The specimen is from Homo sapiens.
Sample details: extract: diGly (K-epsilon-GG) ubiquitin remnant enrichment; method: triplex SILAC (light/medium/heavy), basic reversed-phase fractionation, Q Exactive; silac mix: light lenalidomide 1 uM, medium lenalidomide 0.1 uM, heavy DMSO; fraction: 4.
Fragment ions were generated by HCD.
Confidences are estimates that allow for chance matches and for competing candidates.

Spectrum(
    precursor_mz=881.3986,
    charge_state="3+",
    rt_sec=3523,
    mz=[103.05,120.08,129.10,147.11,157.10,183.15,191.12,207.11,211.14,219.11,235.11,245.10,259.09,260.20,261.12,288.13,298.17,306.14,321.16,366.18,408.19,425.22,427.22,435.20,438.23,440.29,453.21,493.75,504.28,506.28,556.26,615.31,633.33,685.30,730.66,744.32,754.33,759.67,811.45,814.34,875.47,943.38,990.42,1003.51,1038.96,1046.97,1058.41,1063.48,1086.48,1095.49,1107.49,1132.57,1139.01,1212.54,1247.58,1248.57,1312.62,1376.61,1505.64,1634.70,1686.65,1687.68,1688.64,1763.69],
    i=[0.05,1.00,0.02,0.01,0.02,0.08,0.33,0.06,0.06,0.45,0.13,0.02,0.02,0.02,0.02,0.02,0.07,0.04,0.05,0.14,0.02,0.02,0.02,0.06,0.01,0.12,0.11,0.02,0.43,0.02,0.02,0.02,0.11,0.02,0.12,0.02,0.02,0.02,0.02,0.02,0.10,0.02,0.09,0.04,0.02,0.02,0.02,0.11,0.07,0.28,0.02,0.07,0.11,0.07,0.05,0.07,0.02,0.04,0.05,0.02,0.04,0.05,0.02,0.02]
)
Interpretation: FAFSPLSEEEEEDEQ(deam)KEPMLKE (prob. 99%)
Modified residues: deamidation on Q15
Formula: C115H172N24O45S
Precursor mass error: +4.2 ppm
Intensity explained: 68%
Bonds covered: 11 of 21
Source protein: Transmembrane protein 87A (TMEM87A, Q8NBN3)
Organism: Homo sapiens
Precursor neutral mass: 2641.174 Da
Assigned peaks:
120.08  Imm-F
183.15  PL-CO internal
191.12  a2
207.11  FS-CO internal
211.14  PL internal
219.11  b2
235.11  FS internal
259.09  EE internal
298.17  SPL internal
306.14  AFS internal
366.18  b3
425.22  a4
427.22  PLSE internal
435.20  b4-H2O
453.21  b4
493.75  y8-NH3++
556.26  PLSEE internal
744.32  y12-H2O++
759.67  y19+++
990.42  y16++
1003.51  y8
1046.97  y17++
1086.48  y18-H2O++
1095.49  y18++
1132.57  y9
1139.01  y19++
1212.54  y20++
1247.58  y10
1376.61  y11
1505.64  y12
1634.70  y13